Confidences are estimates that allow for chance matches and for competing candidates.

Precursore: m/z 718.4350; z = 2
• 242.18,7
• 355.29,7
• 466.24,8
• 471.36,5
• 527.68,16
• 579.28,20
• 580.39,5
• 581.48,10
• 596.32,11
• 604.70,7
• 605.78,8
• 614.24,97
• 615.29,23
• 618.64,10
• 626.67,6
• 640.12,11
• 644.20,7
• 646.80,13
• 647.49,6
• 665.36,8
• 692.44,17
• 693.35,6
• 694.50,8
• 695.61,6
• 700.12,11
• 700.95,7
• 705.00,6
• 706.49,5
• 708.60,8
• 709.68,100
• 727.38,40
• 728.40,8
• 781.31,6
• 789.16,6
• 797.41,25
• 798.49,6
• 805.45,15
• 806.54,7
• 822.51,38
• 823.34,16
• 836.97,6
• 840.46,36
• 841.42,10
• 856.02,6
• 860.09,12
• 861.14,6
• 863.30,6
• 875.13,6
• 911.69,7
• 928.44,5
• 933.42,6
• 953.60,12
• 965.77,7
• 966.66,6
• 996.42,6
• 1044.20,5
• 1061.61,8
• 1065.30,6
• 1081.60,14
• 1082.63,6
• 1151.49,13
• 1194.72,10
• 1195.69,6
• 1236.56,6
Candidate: QLLQILLPVDQR
Probability: 99%
Modifications: none
Chemical formula: C65H114N18O18
Theoretical neutral mass: 1434.8558 Da
Precursor error: -0.3 ppm
Share of listed intensity explained: 62%
Bonds covered: 6 of 11
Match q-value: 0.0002
Taxon: Ceratopteris richardii
Observed mass: 1434.855 Da
Order not fixed by the main ion series: Q1-L2, P8-R12
Ions assigned: parent-H2O^2 at 709.68 | y5 at 614.24 | y6 at 727.38 | b7 at 822.51 | y7 at 840.46 | y5 13C at 615.29 | b5-NH3 at 579.28 | b6-NH3 at 692.44 | b7 13C at 823.34 | b7-NH3 at 805.45 | y9 at 1081.60 | y8 at 953.60 | b5 at 596.32 | y7 13C at 841.42 | y10 at 1194.72 | y6 13C at 728.40 | b4-NH3 at 466.24 | b3 at 355.29 | b7-NH3 13C at 806.54 | b2 at 242.18 | y10 13C at 1195.69 | y9 13C at 1082.63 | b6-NH3 13C at 693.35 | b5-NH3 13C at 580.39

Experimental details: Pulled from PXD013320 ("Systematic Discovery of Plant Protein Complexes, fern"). The analysed material came from Ceratopteris richardii. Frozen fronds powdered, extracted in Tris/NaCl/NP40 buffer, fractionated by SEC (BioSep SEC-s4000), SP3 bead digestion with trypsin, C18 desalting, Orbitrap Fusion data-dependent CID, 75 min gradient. Sample conditions: run type: fraction series; material: frond extract; extract: native extract, size exclusion chromatography. Proteins were proteolysed with trypsin. Spectra from Orbitrap Fusion. Fragments were measured at unit resolution, so match them within 0.5 m/z.